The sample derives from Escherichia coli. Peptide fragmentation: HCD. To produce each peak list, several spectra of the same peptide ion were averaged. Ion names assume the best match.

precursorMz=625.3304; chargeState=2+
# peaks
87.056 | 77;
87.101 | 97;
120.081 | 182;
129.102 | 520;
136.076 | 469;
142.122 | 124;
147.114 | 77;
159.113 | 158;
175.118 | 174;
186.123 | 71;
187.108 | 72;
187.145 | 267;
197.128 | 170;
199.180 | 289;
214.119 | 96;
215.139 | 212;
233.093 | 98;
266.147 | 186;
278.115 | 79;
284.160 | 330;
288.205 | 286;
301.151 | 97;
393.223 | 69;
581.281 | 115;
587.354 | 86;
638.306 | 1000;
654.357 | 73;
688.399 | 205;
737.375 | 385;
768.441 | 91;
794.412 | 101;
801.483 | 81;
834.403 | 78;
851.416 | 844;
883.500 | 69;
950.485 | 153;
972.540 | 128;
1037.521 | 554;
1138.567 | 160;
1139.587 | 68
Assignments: {"87.056": "N immonium", "136.076": "Y immonium", "175.118": "y(1)", "278.115": "b(2)", "288.205": "y(2)", "587.354": "y(5)", "688.399": "y(6)", "801.483": "y(7)", "972.540": "y(9)"}
Peptide matches:
#1 YNGNLTALDLR | very strong
Modifications: none | Molecular formula: C54H88N16O18 | Cleavages seen: 6 of 10 | Protein: Outer membrane protein assembly factor BamB (bamB, P77774) | Location: 263-273 | Organism: Escherichia coli | Residues whose order the peaks leave open: Y1-N2, G3-N4, A7-D9